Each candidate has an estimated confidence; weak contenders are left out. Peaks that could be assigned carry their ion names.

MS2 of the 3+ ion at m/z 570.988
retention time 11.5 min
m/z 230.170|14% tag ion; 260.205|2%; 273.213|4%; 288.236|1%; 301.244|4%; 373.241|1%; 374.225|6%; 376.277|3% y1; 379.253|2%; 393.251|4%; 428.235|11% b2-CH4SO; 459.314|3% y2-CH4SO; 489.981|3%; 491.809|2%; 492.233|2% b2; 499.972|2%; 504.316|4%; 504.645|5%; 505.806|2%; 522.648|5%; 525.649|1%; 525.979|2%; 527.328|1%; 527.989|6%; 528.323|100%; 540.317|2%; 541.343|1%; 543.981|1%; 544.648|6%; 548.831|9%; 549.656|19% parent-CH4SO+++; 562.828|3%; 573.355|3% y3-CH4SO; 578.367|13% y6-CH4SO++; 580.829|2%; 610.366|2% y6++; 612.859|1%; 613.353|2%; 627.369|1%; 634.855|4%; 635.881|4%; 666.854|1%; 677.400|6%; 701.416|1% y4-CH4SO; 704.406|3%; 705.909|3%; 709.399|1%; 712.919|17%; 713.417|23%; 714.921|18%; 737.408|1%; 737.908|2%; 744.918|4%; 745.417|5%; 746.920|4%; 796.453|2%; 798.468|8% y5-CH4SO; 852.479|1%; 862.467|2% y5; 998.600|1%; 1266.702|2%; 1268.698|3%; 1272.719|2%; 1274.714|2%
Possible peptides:
1. [+229.1629]-M[+15.9949]DK[+229.1629]PQNM[+15.9949]K[+229.1629] | 90%
Mods: a TMT 6/10/11-plex tag on the N-terminus, oxidation on M1, a TMT 6/10/11-plex tag on K3, oxidation on M7 and a TMT 6/10/11-plex tag on K8 | Molecular formula: C64[13C]12H130N15[15N]3O21S2 | Intensity explained: 21% | Protein match: Calcium-dependent secretion activator 1 (Cadps, Q62717) | Position in protein: 514-521 | Observed mass: 1709.942 Da

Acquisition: The biological source of the sample is Rattus norvegicus. Recorded for this sample: material: whole brain. Protein cleavage by trypsin. Run on Orbitrap Fusion, fragmented with HCD.